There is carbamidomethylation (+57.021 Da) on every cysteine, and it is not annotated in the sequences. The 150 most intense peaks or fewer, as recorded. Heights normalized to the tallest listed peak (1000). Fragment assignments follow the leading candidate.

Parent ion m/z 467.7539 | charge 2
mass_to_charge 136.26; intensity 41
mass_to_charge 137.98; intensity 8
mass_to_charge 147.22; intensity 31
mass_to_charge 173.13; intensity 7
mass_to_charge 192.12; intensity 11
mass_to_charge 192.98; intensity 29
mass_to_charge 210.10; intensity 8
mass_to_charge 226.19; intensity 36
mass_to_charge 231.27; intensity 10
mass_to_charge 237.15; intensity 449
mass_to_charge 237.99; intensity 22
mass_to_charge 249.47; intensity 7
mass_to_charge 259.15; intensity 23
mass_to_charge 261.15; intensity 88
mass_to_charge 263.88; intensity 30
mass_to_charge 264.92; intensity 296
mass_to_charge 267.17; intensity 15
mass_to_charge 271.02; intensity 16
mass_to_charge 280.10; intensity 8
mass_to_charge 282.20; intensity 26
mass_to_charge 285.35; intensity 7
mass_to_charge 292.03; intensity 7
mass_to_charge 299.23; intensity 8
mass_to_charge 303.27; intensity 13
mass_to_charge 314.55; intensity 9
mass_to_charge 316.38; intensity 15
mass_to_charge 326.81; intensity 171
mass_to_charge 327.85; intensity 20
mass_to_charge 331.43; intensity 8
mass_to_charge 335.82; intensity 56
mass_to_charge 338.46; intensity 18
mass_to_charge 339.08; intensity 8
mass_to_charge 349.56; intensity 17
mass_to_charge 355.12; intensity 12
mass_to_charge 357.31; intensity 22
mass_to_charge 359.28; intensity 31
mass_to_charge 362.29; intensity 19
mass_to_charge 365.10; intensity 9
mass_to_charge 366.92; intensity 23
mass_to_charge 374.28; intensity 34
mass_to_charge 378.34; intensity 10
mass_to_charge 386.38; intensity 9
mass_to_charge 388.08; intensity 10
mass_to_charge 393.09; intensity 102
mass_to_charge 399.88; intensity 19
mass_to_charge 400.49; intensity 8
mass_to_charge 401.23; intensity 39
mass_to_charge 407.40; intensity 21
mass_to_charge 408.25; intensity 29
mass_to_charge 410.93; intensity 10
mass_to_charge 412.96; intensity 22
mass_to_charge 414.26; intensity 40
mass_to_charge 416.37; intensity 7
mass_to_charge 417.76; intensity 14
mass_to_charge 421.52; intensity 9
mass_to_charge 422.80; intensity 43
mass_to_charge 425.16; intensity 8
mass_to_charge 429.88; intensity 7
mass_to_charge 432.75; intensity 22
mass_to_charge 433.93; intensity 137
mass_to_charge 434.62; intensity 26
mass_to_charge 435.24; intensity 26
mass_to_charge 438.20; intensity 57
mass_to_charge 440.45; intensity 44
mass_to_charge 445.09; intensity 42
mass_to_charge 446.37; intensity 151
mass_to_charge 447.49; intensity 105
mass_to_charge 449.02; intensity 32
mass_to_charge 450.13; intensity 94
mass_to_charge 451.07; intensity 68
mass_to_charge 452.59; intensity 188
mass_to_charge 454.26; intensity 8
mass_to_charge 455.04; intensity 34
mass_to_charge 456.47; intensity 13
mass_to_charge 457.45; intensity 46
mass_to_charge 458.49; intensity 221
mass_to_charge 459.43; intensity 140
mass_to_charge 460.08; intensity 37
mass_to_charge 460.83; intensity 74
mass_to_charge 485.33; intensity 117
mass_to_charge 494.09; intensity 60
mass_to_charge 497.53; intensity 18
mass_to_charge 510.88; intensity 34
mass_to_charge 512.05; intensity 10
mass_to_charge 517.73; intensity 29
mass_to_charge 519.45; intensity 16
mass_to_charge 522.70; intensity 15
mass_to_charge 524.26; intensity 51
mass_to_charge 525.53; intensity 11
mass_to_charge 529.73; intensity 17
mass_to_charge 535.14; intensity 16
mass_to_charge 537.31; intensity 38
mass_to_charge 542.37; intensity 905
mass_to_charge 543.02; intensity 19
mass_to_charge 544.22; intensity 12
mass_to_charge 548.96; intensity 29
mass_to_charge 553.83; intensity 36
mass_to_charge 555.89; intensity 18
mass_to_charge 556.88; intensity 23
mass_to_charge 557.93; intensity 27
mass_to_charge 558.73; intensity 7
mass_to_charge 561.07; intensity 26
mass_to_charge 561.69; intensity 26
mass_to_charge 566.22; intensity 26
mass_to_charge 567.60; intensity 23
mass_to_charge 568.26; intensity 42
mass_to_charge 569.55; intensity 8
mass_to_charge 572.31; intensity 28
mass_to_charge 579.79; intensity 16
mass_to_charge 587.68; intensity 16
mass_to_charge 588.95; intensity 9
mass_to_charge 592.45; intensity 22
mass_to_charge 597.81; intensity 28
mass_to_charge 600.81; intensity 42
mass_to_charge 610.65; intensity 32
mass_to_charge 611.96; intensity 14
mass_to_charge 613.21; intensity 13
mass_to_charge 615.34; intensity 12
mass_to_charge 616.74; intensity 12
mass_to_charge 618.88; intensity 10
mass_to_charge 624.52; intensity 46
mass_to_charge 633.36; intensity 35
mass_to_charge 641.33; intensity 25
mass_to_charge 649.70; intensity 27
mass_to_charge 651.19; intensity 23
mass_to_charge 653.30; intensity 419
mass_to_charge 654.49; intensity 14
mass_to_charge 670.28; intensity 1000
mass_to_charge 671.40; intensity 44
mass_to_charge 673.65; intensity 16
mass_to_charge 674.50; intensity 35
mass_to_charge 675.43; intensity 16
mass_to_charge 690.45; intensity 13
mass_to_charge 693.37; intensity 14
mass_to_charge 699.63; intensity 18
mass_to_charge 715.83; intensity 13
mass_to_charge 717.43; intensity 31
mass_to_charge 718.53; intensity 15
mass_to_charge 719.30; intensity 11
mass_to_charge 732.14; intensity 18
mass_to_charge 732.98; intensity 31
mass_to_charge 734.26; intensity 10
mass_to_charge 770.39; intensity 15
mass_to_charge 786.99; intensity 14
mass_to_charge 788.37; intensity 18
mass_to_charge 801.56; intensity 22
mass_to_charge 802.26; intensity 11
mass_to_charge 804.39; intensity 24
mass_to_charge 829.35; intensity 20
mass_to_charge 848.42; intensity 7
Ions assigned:
y2 +NK 261.15
y3 +L 374.28
y5 +PA 542.37
y6 +Q 670.28
b2 +TY 264.92
b3 +Q 393.09
b5 +PA 561.07
y6-NH3 653.30
a2 237.15
parent-H2O++ 458.49
y6-NH3 isotope 654.49
y6 isotope 671.40
Matches: {"TYQPALNK": "firm"}
Formula: C42H67N11O13; Monoisotopic mass: 933.4920 Da; Error: +1.4 ppm; Share of listed intensity explained: 48%; Bonds covered: 4 of 7; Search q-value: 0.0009; From protein: Lipoprotein, FMN-binding protein (lp_1070, F9UMN8); Position in protein: 249-256; Taxon: Lactiplantibacillus plantarum; Measured neutral mass: 933.493 Da

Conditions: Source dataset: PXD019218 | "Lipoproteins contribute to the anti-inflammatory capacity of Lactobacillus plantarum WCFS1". The sample material stems from Lactiplantibacillus plantarum WCFS1. Sample details: strain: WCFS1; material: culture supernatant proteins; medium: chemically defined medium; extract: TCA precipitation, SDS-PAGE gel slices; genotype: lgt deletion mutant; fraction: gel slice 5. The proteins had been digested by trypsin. MS/MS on LTQ Orbitrap, fragmentation by CID. The fragment scans are low resolution (about ±0.5 m/z).